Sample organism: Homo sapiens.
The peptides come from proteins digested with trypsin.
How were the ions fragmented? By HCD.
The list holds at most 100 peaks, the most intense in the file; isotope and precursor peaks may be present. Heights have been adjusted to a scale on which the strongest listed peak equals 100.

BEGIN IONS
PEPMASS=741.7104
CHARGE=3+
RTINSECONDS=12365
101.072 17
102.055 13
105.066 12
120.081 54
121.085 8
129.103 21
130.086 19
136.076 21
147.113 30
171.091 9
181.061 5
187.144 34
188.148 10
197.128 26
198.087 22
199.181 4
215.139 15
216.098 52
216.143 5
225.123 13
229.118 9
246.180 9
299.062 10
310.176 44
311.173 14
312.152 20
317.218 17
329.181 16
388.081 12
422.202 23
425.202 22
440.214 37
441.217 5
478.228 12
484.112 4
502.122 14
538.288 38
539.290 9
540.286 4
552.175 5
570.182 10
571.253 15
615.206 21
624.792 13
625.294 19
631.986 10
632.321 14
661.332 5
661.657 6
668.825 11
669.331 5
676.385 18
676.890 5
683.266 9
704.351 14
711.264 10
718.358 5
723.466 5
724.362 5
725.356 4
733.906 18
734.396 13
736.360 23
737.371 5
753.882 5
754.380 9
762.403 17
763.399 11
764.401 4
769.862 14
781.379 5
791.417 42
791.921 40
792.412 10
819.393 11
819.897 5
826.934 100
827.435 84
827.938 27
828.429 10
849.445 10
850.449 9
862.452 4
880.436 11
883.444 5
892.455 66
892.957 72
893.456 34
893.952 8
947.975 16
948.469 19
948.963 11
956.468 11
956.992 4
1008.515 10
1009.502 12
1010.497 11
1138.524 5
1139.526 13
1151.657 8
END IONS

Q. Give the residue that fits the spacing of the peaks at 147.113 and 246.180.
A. It works out to 99.067, which fits valine (V) (residue mass 99.068).

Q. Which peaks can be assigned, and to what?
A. y1 = 147.113, y2 = 246.180, y3 = 317.218, y6 = 723.466, y10 = 1151.657, y12++ = 676.385, y13++ = 733.906, y14++ = 791.417, y15++ = 826.934, y16++ = 892.455, y17++ = 956.468, b2 = 225.123, b3 = 312.152, b4 = 440.214, b5 = 571.253, y1-H2O = 129.103, y1-NH3 = 130.086, y16-H2O++ = 883.444, y17-NH3++ = 947.975, b4-H2O = 422.202, a2 = 197.128, ISQ-H2O internal = 311.173, ISQ internal = 329.181, imm. Q = 101.072, imm. E = 102.055, b4 isotope = 441.217, y12++ isotope = 676.890, y14++ isotope = 791.921, y15++ isotope = 827.435, y15++ 2nd isotope = 827.938, y16++ isotope = 892.957, y16++ 2nd isotope = 893.456, y16++ 3rd isotope = 893.952, y17-NH3++ isotope = 948.469, y17-NH3++ 2nd isotope = 948.963

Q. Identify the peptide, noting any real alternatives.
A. [Gln->pyro-Glu]-QISQMADDTVAELDRHLAVK, 99%

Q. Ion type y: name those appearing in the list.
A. y1, y2, y3, y6, y10, y12, y13, y14, y15, y16 and y17.